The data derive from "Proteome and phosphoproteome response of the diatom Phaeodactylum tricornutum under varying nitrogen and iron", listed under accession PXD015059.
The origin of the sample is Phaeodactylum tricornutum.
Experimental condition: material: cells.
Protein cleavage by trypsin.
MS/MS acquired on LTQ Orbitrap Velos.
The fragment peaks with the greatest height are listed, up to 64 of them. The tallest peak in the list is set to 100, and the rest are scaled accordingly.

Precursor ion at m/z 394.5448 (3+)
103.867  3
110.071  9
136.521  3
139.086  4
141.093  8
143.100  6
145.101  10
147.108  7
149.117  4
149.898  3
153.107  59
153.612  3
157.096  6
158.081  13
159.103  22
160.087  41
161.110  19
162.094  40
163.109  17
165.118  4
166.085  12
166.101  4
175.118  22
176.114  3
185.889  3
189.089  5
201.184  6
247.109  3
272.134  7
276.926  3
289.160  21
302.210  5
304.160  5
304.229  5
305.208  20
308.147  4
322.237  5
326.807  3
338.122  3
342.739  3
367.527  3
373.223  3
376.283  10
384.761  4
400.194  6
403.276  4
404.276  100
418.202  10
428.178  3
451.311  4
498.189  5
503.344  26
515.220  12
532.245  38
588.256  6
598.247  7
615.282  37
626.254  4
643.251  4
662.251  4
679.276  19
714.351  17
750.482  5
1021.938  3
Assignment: [+304.2054]-VVM[+15.9949]NENR, high
Chemical formula: C41[13C]7H84N15[15N]O16S
Error: -4.3 ppm
Intensity explained: 46%
Bond coverage: 6 of 6
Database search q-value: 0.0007
Organism: Phaeodactylum tricornutum
Observed mass: 1180.613 Da
Residues whose order the peaks leave open: none
Peak assignments: 175.118: y_1, 289.160: y_2, 418.202: y_3, 532.245: y_4, 679.276: y_5, 404.276: b_1, 503.344: b_2, 272.134: y_2-17, 400.194: y_3-18, 515.220: y_4-17, 615.282: y_5-64, 662.251: y_5-17, 714.351: y_6-64, 376.283: a_1, 305.208: whole tag